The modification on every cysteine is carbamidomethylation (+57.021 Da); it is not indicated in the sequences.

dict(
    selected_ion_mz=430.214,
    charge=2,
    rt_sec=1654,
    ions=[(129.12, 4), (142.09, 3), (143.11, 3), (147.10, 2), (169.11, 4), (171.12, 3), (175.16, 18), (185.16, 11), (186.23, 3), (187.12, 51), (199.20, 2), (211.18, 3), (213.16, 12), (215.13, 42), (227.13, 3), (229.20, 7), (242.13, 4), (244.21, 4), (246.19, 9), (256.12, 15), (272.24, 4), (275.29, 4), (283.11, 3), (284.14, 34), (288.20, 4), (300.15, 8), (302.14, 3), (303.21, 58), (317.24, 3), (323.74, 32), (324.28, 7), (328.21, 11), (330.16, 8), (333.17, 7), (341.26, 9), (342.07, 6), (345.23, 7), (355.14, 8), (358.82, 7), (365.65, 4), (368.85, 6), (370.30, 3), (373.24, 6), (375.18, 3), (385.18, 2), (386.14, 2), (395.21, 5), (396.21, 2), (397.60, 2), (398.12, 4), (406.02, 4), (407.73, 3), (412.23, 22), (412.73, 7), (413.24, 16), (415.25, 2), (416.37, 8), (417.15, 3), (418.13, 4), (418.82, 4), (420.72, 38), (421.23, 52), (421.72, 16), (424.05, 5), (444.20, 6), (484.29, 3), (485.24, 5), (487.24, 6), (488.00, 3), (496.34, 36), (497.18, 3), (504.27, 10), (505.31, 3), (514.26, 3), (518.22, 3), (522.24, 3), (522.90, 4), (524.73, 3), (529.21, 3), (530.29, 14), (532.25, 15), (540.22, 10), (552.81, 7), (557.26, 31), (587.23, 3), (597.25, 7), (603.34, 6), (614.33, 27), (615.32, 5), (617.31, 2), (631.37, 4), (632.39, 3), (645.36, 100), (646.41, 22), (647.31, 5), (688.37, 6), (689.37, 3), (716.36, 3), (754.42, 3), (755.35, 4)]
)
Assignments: [(175.16, "y1"), (187.12, "a2"), (215.13, "b2"), (229.20, "y2-NH3"), (246.19, "y2"), (302.14, "a3"), (303.21, "y3"), (330.16, "b3"), (416.37, "y4"), (421.23, "p-H2O++"), (444.20, "b4"), (530.29, "y5"), (540.22, "b5-NH3"), (557.26, "b5"), (597.25, "b6-NH3"), (614.33, "b6"), (615.32, "b6 13C"), (645.36, "y6"), (646.41, "y6 13C")]
Best hit: DVDNIGAR
ID confidence: confident
Runners-up: -
Backbone bonds with an ion: 6 of 7 | Protein's organism: Prymnesium parvum | Measured neutral mass: 858.413 Da

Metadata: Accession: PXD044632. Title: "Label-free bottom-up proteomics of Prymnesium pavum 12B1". Species: Prymnesium parvum. Sample conditions: strain: 12B1; material: lyophilized cell pellet; extract: tryptic peptides (urea/SDS lysate). The proteins had been digested by trypsin. Acquisition details: instrument Orbitrap Fusion, fragmentation CID. The fragment scans are low resolution (about ±0.5 m/z).